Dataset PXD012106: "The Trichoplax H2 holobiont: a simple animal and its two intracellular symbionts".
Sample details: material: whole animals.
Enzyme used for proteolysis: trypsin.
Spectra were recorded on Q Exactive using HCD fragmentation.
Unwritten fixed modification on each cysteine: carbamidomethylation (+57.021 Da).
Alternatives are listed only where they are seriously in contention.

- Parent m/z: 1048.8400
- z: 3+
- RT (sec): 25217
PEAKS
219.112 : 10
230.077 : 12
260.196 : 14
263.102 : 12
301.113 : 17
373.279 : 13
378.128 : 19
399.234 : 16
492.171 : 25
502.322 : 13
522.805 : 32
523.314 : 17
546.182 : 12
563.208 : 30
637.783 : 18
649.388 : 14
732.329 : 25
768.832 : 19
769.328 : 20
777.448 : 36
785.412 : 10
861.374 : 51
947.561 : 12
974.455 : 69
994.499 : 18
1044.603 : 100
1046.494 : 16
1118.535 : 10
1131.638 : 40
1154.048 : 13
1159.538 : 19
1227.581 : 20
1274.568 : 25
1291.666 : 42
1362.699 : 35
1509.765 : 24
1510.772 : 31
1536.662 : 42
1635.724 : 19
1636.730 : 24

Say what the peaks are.
mz,ion
260.196,y2 +LK
373.279,y3 +L
502.322,y4 +E
649.388,y5 +F
777.448,y7 +GA
947.561,y9 +GL
1044.603,y10 +P
522.805,y10^2
1131.638,y11 +S
1291.666,y12 +C
1362.699,y13 +A
1509.765,y14 +F
399.234,b3 +RLE
732.329,b6 +SMD
861.374,b7 +E
974.455,b8 +I
1159.538,b10 +AN
1274.568,b11 +D
637.783,b11^2
1536.662,b13 +FD
768.832,b13^2
1635.724,b14 +V
219.112,int. FA
230.077,int. ND
263.102,int. DF
301.113,int. AND
378.128,int. DFD
492.171,int. NDFD
769.328,b13^2 isotope
1510.772,y14 isotope
1636.730,b14 isotope

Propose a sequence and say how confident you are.
RLESMDEIANDFDVFACSPGLGAFELLK [99%]

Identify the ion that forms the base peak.
The identity of the m/z 1044.603 peak is y10: the last 10 residues (PGLGAFELLK), charge 1+.

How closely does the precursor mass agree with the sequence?
+1.2 ppm, based on a calculated m/z of 1048.8387.

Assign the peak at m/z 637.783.
The m/z 637.783 peak is b11^2, meaning the first 11 residues (RLESMDEIAND), charge 2+.